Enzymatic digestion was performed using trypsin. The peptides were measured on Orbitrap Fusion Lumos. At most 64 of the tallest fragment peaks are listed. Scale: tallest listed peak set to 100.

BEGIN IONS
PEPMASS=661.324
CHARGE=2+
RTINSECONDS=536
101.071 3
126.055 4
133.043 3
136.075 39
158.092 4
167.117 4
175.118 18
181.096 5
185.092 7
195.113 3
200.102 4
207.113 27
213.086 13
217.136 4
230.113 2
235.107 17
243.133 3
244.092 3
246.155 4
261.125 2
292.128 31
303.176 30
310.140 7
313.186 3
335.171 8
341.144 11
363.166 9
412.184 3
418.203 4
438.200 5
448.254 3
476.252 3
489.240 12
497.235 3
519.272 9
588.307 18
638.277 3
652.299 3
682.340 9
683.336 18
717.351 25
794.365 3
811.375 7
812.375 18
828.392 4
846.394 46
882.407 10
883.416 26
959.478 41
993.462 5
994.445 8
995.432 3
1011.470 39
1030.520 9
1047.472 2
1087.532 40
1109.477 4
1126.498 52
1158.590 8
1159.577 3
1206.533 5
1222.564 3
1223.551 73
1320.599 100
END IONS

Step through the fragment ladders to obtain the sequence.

The precursor, m/z 661.324 with charge state 2+, has neutral mass 1320.633 Da.

y-ion ladder, read starting at the C-terminus, from H2O plus a proton (19.018):
y1 175.118: +156.100 = R
y2 246.155: +71.037 = A
y3 303.176: +57.021 = G
y4 418.203: +115.027 = D
y5 489.240: +71.037 = A
y6 588.307: +99.067 = V
y7 717.351: +129.044 = E
y8 846.394: +129.043 = E
y9 959.478: +113.084 = L/I
y10 1030.520: +71.042 = A
y11 1087.532: +57.012 = G
Last y ion to MH+: 234.11 = maybe A + Y, or F + S, or H + P; order not shown

b ladder, read from the N-terminal end, beginning with a proton (1.007):
b2 235.107: +234.100 = maybe A + Y, or F + S, or H + P; order not shown
b3 292.128: +57.021 = G
b4 363.166: +71.038 = A
b5 476.252: +113.086 = L/I

Combined: [234.100 Da]GALEEVADGAR. These steps give only the mass of each gap. Read L as L or I.

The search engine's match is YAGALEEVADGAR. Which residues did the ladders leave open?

YA weighs 234.100, for the gap of 234.100.
Total: 1320.631 Da calculated, 1320.633 Da from the precursor.

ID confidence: 99%
Peak assignments:
* 136.08 = imm Y
* 158.09 = y(1)-NH3
* 175.12 = y(1)
* 200.10 = internal AGA
* 207.11 = a(2)
* 235.11 = b(2)
* 243.13 = internal LE
* 244.09 = internal ADG
* 246.16 = y(2)
* 292.13 = b(3)
* 303.18 = y(3)
* 313.19 = internal AGAL
* 335.17 = a(4)
* 363.17 = b(4)
* 418.20 = y(4)
* 448.25 = a(5)
* 476.25 = b(5)
* 489.24 = y(5)
* 588.31 = y(6)
* 717.35 = y(7)
* 846.39 = y(8)
* 959.48 = y(9)
* 1030.52 = y(10)
* 1087.53 = y(11)